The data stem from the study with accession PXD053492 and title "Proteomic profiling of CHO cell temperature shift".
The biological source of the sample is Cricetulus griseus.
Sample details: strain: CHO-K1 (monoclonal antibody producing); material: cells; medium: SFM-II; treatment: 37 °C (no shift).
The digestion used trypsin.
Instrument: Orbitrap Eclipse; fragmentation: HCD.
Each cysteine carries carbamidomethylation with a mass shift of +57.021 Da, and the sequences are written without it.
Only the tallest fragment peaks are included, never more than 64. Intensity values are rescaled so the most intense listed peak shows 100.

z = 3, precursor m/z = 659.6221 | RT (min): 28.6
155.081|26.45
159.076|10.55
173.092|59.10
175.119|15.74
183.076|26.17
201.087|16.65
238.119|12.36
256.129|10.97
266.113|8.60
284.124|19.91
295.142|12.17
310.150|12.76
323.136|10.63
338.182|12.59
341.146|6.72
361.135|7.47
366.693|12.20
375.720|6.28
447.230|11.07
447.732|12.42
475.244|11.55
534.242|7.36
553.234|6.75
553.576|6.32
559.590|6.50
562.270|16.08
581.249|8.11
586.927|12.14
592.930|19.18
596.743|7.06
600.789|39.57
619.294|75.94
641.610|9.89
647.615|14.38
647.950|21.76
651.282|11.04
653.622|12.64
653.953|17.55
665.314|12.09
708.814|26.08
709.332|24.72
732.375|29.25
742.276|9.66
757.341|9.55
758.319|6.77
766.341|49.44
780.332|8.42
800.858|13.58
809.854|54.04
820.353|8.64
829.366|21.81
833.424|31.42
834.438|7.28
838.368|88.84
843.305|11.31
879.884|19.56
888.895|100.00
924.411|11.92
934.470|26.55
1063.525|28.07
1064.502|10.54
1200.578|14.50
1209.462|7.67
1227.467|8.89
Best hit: EATGSDSEHETTLGSHYR
Confidence in the match: 99%
Molecular formula: C80H121N25O34; Calculated monoisotopic mass: 1975.8508 Da; Bonds covered: 16 of 17; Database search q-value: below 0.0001; Order not shown by the fragments: D6-S7
Identified fragments:
155.081|26.45 = ?
159.076|10.55 = int(TG)
173.092|59.10 = a(2)
175.119|15.74 = y(1)
183.076|26.17 = b(2)-18
201.087|16.65 = b(2)
238.119|12.36 = ?
256.129|10.97 = ?
266.113|8.60 = ?
284.124|19.91 = b(3)-18
295.142|12.17 = ?
310.150|12.76 = y(5)(2+)
323.136|10.63 = ?
338.182|12.59 = y(2)
341.146|6.72 = b(4)-18
361.135|7.47 = int(TGSD)
366.693|12.20 = y(6)(2+)
375.720|6.28 = ?
447.230|11.07 = ?
447.732|12.42 = ?
475.244|11.55 = y(3)
534.242|7.36 = ?
553.234|6.75 = ?
553.576|6.32 = ?
559.590|6.50 = ?
562.270|16.08 = y(4)
581.249|8.11 = ?
586.927|12.14 = ?
592.930|19.18 = y(16)(3+)
596.743|7.06 = ?
600.789|39.57 = y(10)(2+)
619.294|75.94 = y(5)
641.610|9.89 = ?
647.615|14.38 = ?
647.950|21.76 = ?
651.282|11.04 = ?
653.622|12.64 = precursor-18(3+)
653.953|17.55 = precursor-17(3+)
665.314|12.09 = y(11)(2+)
708.814|26.08 = ?
709.332|24.72 = ?
732.375|29.25 = y(6)
742.276|9.66 = ?
757.341|9.55 = y(13)-18(2+)
758.319|6.77 = ?
766.341|49.44 = y(13)(2+)
780.332|8.42 = ?
800.858|13.58 = y(14)-18(2+)
809.854|54.04 = y(14)(2+)
820.353|8.64 = b(16)(2+)
829.366|21.81 = y(15)-18(2+)
833.424|31.42 = y(7)
834.438|7.28 = ?
838.368|88.84 = y(15)(2+)
843.305|11.31 = ?
879.884|19.56 = y(16)-18(2+)
888.895|100.00 = y(16)(2+)
924.411|11.92 = y(17)(2+)
934.470|26.55 = y(8)
1063.525|28.07 = y(9)
1064.502|10.54 = ?
1200.578|14.50 = y(10)
1209.462|7.67 = ?
1227.467|8.89 = b(12)-18